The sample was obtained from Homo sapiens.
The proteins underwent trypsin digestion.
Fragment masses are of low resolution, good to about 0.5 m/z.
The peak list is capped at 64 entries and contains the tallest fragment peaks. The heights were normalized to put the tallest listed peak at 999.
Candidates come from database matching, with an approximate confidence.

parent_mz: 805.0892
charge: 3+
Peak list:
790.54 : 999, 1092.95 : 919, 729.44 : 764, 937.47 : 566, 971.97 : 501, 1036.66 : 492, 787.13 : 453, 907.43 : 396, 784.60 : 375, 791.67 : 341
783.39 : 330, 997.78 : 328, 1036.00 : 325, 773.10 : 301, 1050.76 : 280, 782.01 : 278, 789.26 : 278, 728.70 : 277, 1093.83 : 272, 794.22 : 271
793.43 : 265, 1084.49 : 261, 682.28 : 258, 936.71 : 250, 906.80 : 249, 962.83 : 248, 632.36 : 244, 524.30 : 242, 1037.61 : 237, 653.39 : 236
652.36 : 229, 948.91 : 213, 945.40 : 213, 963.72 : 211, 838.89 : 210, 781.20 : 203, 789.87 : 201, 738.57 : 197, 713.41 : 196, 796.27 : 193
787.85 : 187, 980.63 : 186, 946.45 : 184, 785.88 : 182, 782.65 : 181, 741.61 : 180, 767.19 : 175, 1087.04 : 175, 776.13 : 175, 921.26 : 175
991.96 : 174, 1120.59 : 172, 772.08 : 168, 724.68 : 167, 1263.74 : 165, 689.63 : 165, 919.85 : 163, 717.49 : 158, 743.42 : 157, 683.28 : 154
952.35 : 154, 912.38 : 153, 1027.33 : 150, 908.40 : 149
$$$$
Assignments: 524.30 = y4, 632.36 = y10²⁺, 653.39 = y5, 717.49 = y12²⁺, 738.57 = b6, 782.01 = y13²⁺, 790.54 = y6, 791.67 = y6 isotope, 838.89 = y14²⁺, 907.43 = y15²⁺, 937.47 = y7, 971.97 = y16²⁺, 980.63 = b8, 1027.33 = b17²⁺ or y17-H2O²⁺, 1036.00 = y17²⁺, 1050.76 = y8, 1092.95 = y18²⁺, 1263.74 = y10
Top candidate: TKLEEHLEGIVNIFHQ(+0.98)YSVR
Estimated confidence: 0.95
Other possibilities: none in contention
PTMs: deamidation on Q16; Calculated monoisotopic mass: 2412.2438 Da; Precursor error: +0.8 ppm; Explained intensity: 37%; Bonds covered: 13 of 19; Source protein: Protein S100-A12 (S100A12, P80511); Residues: 2-21; Taxon: Homo sapiens; Measured neutral mass: 2412.246 Da; Residues whose order the peaks leave open: T1-K2, G9-I10, V11-N12, Y17-R20